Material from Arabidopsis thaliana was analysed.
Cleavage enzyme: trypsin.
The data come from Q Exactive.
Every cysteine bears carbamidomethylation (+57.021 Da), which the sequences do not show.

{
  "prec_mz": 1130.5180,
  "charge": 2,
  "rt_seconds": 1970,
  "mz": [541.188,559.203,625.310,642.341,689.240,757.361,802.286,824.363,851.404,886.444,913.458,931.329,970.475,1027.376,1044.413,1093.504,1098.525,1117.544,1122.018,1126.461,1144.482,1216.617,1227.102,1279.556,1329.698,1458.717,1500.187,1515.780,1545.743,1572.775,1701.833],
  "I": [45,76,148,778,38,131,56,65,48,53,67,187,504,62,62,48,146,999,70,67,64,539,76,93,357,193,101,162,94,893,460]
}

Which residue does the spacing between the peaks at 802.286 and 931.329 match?
It works out to 129.043, which fits glutamate (E) (residue mass 129.043).

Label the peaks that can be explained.
541.188 is b5-H2O | 559.203 is b5 | 625.310 is y5-NH3 | 642.341 is y5 | 757.361 is y6 | 802.286 is b8 | 851.404 is y16++ | 913.458 is y8 | 931.329 is b9 | 970.475 is y9 | 1027.376 is b10-NH3 | 1044.413 is b10 | 1117.544 is y10 | 1122.018 is parent-NH3++ | 1126.461 is b11-NH3 | 1216.617 is y11 | 1329.698 is y12 | 1458.717 is y13 | 1515.780 is y14 | 1572.775 is y15 | 1701.833 is y16

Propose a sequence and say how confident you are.
* NADEEEGGELVFGGVDPNHFK, high